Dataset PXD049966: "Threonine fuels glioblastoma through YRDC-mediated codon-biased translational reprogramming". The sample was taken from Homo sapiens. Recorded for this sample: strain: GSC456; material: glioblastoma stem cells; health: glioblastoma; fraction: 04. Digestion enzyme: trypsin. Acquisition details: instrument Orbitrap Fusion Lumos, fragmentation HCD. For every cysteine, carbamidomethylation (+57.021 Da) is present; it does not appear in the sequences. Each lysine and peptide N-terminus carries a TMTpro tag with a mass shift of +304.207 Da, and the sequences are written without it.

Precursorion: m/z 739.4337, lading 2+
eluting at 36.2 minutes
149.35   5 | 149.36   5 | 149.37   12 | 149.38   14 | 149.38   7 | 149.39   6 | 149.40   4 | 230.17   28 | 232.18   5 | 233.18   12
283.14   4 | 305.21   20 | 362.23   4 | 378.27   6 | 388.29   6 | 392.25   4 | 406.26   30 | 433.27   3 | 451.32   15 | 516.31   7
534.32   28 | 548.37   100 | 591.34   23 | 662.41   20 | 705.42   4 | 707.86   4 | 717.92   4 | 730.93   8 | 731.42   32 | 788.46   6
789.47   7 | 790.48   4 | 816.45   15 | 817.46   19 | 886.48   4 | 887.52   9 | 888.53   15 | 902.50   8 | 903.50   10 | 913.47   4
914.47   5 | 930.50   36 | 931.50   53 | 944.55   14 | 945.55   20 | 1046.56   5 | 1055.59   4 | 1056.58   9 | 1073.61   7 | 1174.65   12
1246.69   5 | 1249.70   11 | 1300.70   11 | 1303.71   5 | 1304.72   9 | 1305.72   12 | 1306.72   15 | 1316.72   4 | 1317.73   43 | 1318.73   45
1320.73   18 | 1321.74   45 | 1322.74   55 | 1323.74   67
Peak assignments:
451.32: y1+ +K
548.37: y2+ +P
662.41: y3+ +N
887.52: y5+ +PQ
944.55: y6+ +G
406.26: b1+ +T
534.32: b2+ +Q
591.34: b3+ +G
816.45: b5+ +PQ
930.50: b6+ +N
516.31: b2-H2O+
913.47: b6-NH3+
378.27: a1+
788.46: a5+
902.50: a6+
283.14: internal-QGP
305.21: cleaved tag
914.47: b6-NH3+ iso1
First choice: TQGPQNPK (confidence 0.99)
Chemical formula: C52[13C]14H110N14[15N]4O19
Monoisotopic mass: 1476.8546 Da
Error: -1.2 ppm
Intensity explained: 34%
Peptide ends: one end was not made by the enzyme
Order taken from the database: P4-Q5